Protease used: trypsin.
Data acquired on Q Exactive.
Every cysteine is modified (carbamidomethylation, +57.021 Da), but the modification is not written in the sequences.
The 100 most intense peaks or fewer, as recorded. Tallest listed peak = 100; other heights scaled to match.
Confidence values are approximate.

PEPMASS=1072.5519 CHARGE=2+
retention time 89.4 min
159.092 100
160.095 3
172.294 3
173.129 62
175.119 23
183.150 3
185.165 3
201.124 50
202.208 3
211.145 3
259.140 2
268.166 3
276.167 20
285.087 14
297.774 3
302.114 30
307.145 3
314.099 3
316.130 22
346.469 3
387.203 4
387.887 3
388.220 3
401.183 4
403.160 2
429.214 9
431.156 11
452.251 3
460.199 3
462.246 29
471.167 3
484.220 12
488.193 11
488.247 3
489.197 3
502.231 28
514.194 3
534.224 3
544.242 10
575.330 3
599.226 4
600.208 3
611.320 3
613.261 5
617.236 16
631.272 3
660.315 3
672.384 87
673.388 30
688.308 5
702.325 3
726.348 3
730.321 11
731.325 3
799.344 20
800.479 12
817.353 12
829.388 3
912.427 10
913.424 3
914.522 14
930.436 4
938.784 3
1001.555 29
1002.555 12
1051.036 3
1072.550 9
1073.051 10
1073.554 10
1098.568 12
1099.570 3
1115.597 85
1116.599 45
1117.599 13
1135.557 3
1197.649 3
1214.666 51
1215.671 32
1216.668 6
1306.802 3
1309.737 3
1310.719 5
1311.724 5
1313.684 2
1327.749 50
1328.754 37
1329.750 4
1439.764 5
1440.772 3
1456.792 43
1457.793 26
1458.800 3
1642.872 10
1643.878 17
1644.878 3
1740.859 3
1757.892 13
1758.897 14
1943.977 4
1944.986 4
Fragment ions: 175.119 y1 +R, 276.167 y2 +T, 462.246 y3 +W, 575.330 y4 +I, 672.384 y5 +P, 800.479 y6 +K, 914.522 y7 +N, 1001.555 y8 +S, 1115.597 y9 +N, 1214.666 y10 +V, 1327.749 y11 +L, 1456.792 y12 +E, 1642.872 y13 +W, 1757.892 y14 +D, 1943.977 y15 +W, 201.124 b2 +TV, 387.203 b3 +W, 502.231 b4 +D, 688.308 b5 +W, 817.353 b6 +E, 930.436 b7 +L, 259.140 y2-NH3, 1098.568 y9-NH3, 1197.649 y10-NH3, 1309.737 y11-H2O, 1310.719 y11-NH3, 1439.764 y12-NH3, 1740.859 y14-NH3, 484.220 b4-H2O, 799.344 b6-H2O, 912.427 b7-H2O, 173.129 a2, 660.315 a5, 1072.550 p 2+, 183.150 int(PI-CO), 211.145 int(PI), 302.114 int(WD), 316.130 int(WE), 401.183 int(VWD), 429.214 int(WEL), 431.156 int(DWE), 488.193 int(WDW), 544.242 int(DWEL), 617.236 int(WDWE), 159.092 Imm-W, 160.095 Imm-W 13C, 489.197 int(WDW) 13C, 673.388 y5 13C, 913.424 b7-H2O 13C, 1002.555 y8 13C, 1073.051 p 2+ 13C, 1073.554 p 2+ 13C2, 1099.570 y9-NH3 13C, 1116.599 y9 13C, 1117.599 y9 13C2, 1215.671 y10 13C, 1216.668 y10 13C2, 1311.724 y11-NH3 13C, 1328.754 y11 13C, 1329.750 y11 13C2, 1440.772 y12-NH3 13C, 1457.793 y12 13C, 1458.800 y12 13C2, 1643.878 y13 13C, 1644.878 y13 13C2, 1758.897 y14 13C, 1944.986 y15 13C
Best candidate: TVWDWELVNSNKPIWTR, 99%
Mods: none
Formula: C100H146N26O27
Monoisotopic mass: 2143.0851 Da
Bonds covered: 15 of 16
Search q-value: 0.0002
Precursor neutral mass: 2143.089 Da